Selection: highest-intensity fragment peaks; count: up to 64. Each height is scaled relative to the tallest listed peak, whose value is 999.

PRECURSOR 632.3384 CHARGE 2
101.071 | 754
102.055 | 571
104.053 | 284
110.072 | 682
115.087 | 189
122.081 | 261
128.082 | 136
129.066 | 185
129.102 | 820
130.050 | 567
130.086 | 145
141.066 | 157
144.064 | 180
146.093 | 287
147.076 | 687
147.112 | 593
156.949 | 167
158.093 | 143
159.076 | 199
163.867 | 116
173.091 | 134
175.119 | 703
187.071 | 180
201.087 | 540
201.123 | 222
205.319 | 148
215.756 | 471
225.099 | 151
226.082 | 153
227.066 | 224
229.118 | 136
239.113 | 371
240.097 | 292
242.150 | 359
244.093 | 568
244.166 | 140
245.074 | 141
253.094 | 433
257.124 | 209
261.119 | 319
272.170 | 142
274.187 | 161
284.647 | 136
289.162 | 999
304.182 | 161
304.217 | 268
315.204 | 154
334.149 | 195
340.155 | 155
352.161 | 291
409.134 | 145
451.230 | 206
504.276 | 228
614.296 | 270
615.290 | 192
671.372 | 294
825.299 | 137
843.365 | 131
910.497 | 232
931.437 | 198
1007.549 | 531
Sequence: QQPPAAPTSAPAK (prob. 0.99)
PTMs: none
Calculated mass: 1262.6619 Da
Precursor mass error: +0.3 ppm
Cleavages seen: 6 of 12
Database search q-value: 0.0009
Organism: Callithrix jacchus
Measured neutral mass: 1262.662 Da
Order not shown by the fragments: P7-A10, P11-A12
Peaks accounted for:
a1 101.071
y1-H2O 129.102
y1-NH3 130.086
y1 147.112
y2-NH3 201.123
b2-H2O 239.113
b2-NH3 240.097
b2 257.124
y3 315.204
b4 451.230
y11^2 504.276
y7 671.372
y10 910.497
y11 1007.549

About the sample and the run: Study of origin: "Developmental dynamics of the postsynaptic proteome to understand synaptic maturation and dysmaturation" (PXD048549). Species listed for the study: Callithrix jacchus and Mus musculus. Sample conditions: health: normal; time: adult; extract: postsynaptic density fraction. Digestion: trypsin. The fragmentation method was HCD, and the measurements were made on Q Exactive HF-X.